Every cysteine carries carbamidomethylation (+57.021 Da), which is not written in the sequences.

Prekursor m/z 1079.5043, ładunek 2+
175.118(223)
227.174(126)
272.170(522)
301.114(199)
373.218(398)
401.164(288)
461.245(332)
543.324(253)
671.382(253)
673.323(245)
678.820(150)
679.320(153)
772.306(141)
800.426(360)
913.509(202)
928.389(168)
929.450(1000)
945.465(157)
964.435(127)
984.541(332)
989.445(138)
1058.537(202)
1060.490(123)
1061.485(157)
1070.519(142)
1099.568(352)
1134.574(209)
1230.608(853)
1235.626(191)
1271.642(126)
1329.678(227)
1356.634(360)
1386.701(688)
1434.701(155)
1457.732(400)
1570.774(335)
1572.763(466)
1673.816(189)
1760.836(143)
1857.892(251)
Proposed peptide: GDQPSTDAGVMDALEQGLTPR
Match probability: 99%
Other candidates: none found
Elemental formula: C88H144N26O35S | Monoisotopic mass: 2157.0008 Da | Precursor error: -3.1 ppm | Explained intensity: 70% | Bonds covered: 17 of 20 | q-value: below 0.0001 | Observed mass: 2156.994 Da | Residues whose order the peaks leave open: G1-Q3, G17-L18
Peaks accounted for: [(175.118, "y1"), (272.170, "y2"), (373.218, "y3"), (543.324, "y5"), (671.382, "y6"), (800.426, "y7"), (913.509, "y8"), (984.541, "y9"), (1099.568, "y10"), (1230.608, "y11"), (1329.678, "y12"), (1386.701, "y13"), (1457.732, "y14"), (1572.763, "y15"), (1673.816, "y16"), (1760.836, "y17"), (1857.892, "y18"), (929.450, "y18^2"), (301.114, "b3"), (772.306, "b8"), (928.389, "b10"), (401.164, "internal PSTD")]

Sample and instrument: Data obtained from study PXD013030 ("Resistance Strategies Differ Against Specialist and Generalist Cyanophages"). Conditions of this sample: organism: Synechococcus; treatment: cyanophage infection. Digestion was done with trypsin. Recorded with HCD fragmentation (instrument: Q Exactive).